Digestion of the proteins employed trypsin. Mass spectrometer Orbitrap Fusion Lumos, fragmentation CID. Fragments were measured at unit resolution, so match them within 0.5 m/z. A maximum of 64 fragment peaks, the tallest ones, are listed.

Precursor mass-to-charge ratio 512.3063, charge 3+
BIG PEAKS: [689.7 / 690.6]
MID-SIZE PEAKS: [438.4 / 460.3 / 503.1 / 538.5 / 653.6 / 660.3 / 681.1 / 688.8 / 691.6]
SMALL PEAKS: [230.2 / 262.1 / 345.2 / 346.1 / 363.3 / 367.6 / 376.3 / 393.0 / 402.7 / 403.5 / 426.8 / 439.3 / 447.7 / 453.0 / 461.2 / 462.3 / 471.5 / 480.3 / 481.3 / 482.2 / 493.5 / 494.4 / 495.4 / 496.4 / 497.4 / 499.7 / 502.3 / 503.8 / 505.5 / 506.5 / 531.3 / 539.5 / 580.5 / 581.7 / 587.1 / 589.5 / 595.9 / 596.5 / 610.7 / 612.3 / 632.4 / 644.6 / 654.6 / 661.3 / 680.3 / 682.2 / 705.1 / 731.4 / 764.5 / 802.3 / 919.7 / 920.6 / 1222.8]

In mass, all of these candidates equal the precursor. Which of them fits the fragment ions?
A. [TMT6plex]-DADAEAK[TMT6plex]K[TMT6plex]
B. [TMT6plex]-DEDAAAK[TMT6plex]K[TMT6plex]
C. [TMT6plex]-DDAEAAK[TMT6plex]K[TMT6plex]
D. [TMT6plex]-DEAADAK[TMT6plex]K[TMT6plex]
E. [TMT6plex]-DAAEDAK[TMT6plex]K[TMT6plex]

Chosen: C ([TMT6plex]-DDAEAAK[TMT6plex]K[TMT6plex]). In terms of matched b and y ions, the counts are 10 for A, 12 for B, 14 for C, 12 for D and 10 for E.

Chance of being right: 99%
Fragment assignments: 345.2: b1, 376.3: y1, 438.4: y4++, 460.3: b2, 461.2: b2 isotope, 503.1: y5++ or a3, 506.5: parent-H2O+++, 538.5: y6++, 580.5: b7++, 595.9: y7++, 660.3: b4, 661.3: b4 isotope, 731.4: b5